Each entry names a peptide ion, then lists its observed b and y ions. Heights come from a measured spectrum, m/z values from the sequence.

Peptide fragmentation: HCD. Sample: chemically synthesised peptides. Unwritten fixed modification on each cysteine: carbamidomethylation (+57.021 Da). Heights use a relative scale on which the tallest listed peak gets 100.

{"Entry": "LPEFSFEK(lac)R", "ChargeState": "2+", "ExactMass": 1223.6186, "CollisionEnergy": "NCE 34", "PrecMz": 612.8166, "mzs": [175.119, 211.144, 326.177, 340.187, 375.235, 443.227, 487.255, 504.278, 556.275, 651.346, 738.378, 885.446, 1014.489, 1111.542], "intensities": [19, 13, 1, 10, 20, 1, 2, 11, 40, 17, 56, 100, 76, 28], "ann": ["y1", "b2", "y4^2+", "b3", "y2", "y6^2+", "b4", "y3", "y8^2+", "y4", "y5", "y6", "y7", "y8"]}

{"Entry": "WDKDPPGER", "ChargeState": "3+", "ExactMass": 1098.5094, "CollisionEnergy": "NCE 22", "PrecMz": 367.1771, "mzs": [175.119, 229.622, 273.121, 278.148, 302.114, 304.162, 321.648, 335.661, 361.183, 370.174, 399.709, 430.208, 457.222, 458.236, 545.235, 555.289, 642.288, 670.315], "intensities": [7, 17, 7, 38, 2, 3, 6, 4, 82, 3, 8, 2, 32, 100, 27, 52, 9, 8], "ann": ["y1", "y4^2+", "b4^2+", "y5^2+", "b2", "y2", "b5^2+", "y6^2+", "y3", "b6^2+", "y7^2+", "b3", "y8^2+", "y4", "b4", "y5", "b5", "y6"]}

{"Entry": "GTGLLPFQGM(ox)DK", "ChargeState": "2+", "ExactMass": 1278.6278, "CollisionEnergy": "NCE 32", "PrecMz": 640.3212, "mzs": [159.076, 216.098, 329.182, 409.175, 419.692, 442.266, 466.197, 476.234, 594.255, 741.324, 838.376, 951.460, 1121.566], "intensities": [3, 8, 23, 2, 17, 6, 9, 4, 6, 7, 100, 17, 3], "ann": ["b2", "b3", "b4", "y3", "y7^2+", "b5", "y4", "y8^2+", "y5", "y6", "y7", "y8", "y10"]}

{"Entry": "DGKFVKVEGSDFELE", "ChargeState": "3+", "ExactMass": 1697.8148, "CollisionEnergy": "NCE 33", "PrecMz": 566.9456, "mzs": [148.060, 261.145, 301.151, 448.219, 452.250, 524.277, 547.287, 581.791, 655.325, 675.382, 719.846, 774.451, 903.493, 960.515, 1047.547, 1162.574, 1309.642, 1438.685], "intensities": [100, 42, 7, 12, 3, 6, 30, 45, 20, 7, 19, 7, 8, 2, 4, 8, 4, 4], "ann": ["y1", "y2", "b3", "b4", "b8^2+", "b10^2+", "b5", "b11^2+", "b12^2+", "b6", "b13^2+", "b7", "b8", "b9", "b10", "b11", "b12", "b13"]}

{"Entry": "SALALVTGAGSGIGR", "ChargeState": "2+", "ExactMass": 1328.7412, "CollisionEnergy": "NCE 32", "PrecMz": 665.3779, "mzs": [159.076, 175.119, 232.140, 272.160, 343.198, 345.224, 402.246, 456.282, 489.278, 546.299, 555.350, 617.337, 656.398, 674.358, 775.406, 874.474, 987.558, 1058.595], "intensities": [8, 3, 6, 42, 47, 1, 5, 23, 5, 21, 6, 13, 2, 55, 100, 63, 27, 14], "ann": ["b2", "y1", "y2", "b3", "b4", "y3", "y4", "b5", "y5", "y6", "b6", "y7", "b7", "y8", "y9", "y10", "y11", "y12"]}

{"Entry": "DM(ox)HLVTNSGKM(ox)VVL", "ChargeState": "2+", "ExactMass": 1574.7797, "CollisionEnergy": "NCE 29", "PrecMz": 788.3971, "mzs": [132.102, 231.170, 263.070, 400.129, 432.236, 477.274, 486.216, 513.213, 550.264, 605.369, 612.281, 623.781, 657.366, 662.391, 673.316, 713.329, 722.850, 730.884, 749.423, 827.372, 863.466, 914.404, 964.513, 971.425, 1063.582, 1099.520, 1176.666, 1246.555, 1313.725], "intensities": [2, 11, 11, 58, 4, 4, 4, 70, 7, 4, 61, 49, 18, 5, 100, 12, 47, 7, 5, 11, 7, 11, 25, 9, 21, 30, 9, 2, 4], "ann": ["y1", "y2", "b2", "b3", "y8^2+", "y4", "b9^2+", "b4", "b10^2+", "y5", "b5", "b11^2+", "y12^2+", "y6", "b12^2+", "b6", "b13^2+", "y13^2+", "y7", "b7", "y8", "b8", "y9", "b9", "y10", "b10", "y11", "b11", "y12"]}

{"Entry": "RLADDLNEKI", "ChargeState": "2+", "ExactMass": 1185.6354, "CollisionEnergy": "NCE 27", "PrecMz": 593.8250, "mzs": [132.102, 260.197, 341.230, 342.687, 389.239, 456.257, 464.230, 503.282, 528.278, 571.283, 616.366, 684.367, 731.393, 798.410, 927.453, 1055.548], "intensities": [3, 25, 3, 3, 4, 13, 4, 3, 6, 30, 8, 23, 6, 39, 100, 5], "ann": ["y1", "y2", "b3", "b6^2+", "y3", "b4", "b8^2+", "y4", "b9^2+", "b5", "y5", "b6", "y6", "b7", "b8", "b9"]}

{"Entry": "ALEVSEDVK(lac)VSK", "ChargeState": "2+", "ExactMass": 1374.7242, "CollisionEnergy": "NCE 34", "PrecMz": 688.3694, "mzs": [147.113, 185.128, 234.145, 314.171, 333.213, 413.239, 500.271, 533.329, 629.314, 632.398, 747.425, 876.467, 963.499, 1062.568, 1191.610], "intensities": [71, 85, 21, 61, 22, 9, 9, 30, 7, 23, 18, 24, 100, 64, 31], "ann": ["y1", "b2", "y2", "b3", "y3", "b4", "b5", "y4", "b6", "y5", "y6", "y7", "y8", "y9", "y10"]}

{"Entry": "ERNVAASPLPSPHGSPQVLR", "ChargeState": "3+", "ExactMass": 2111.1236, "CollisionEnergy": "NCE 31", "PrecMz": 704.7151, "mzs": [175.119, 364.688, 413.214, 447.251, 469.756, 495.778, 518.283, 539.294, 570.299, 587.820, 612.383, 641.337, 678.855, 692.888, 707.365, 728.369, 736.404, 750.881, 756.436, 863.437, 893.495, 912.971, 938.505, 990.548, 1077.580, 1122.590, 1174.633], "intensities": [15, 7, 12, 27, 5, 73, 5, 2, 5, 71, 12, 17, 10, 7, 5, 44, 5, 7, 56, 5, 27, 5, 100, 39, 20, 32, 44], "ann": ["y1", "b7^2+", "b8^2+", "y8^2+", "b9^2+", "y9^2+", "b10^2+", "y10^2+", "b5", "y11^2+", "y5", "b6", "b13^2+", "y13^2+", "b14^2+", "b7", "y14^2+", "b15^2+", "y7", "b17^2+", "y8", "b18^2+", "b9", "y9", "y10", "b11", "y11"]}

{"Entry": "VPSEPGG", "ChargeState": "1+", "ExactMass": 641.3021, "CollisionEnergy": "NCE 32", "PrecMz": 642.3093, "mzs": [133.061, 197.128, 230.114, 284.160, 413.203, 543.241, 567.277], "intensities": [10, 19, 100, 14, 67, 35, 7], "ann": ["y2", "b2", "y3", "b3", "b4", "y6", "b6"]}